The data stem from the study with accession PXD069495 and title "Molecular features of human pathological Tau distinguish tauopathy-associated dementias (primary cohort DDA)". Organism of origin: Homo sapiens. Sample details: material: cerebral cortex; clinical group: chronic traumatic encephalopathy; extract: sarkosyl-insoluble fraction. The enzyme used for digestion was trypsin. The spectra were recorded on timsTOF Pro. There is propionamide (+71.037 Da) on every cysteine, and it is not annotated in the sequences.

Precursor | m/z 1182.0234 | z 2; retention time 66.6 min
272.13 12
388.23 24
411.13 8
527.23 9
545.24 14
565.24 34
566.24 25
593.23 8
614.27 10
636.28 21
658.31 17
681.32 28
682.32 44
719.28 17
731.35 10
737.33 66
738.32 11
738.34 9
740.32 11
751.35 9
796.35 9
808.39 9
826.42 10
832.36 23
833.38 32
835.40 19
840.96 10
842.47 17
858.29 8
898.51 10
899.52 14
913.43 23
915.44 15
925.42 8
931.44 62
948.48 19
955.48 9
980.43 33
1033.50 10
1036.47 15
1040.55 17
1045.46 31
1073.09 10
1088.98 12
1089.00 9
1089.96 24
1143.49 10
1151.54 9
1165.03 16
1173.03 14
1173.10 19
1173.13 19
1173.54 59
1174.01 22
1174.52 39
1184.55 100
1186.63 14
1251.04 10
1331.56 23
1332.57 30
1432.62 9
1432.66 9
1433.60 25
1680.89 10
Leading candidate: VSSPCCIVTSTYGWTANM[Oxidation]ER
P(correct): 99%
Next best: none
Modifications: oxidation on M18
Theoretical neutral mass: 2362.0392 Da
Precursor mass error: -2.9 ppm
Matched intensity: 37%
Bond coverage: 12 of 19
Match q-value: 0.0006
Cleavage: one end was not made by the enzyme
Residues the ladder does not order: V1-S2, P4-C5, S10-T11, G13-W14, N17-R20
Labelled peaks:
565.24  y4+
636.28  y5+
737.33  y6+
980.43  y8+
1143.49  y9+
1331.56  y11+
1432.62  y12+
1045.46  y17++
1088.98  y18++
545.24  b5+
719.28  b6+
832.36  b7+
931.44  b8+
614.27  y10-NH3++
527.23  b5-H2O+
913.43  b8-H2O+
1173.03  parent-H2O++
272.13  internal SSP
658.31  internal PCCIV
1332.57  y11+ iso1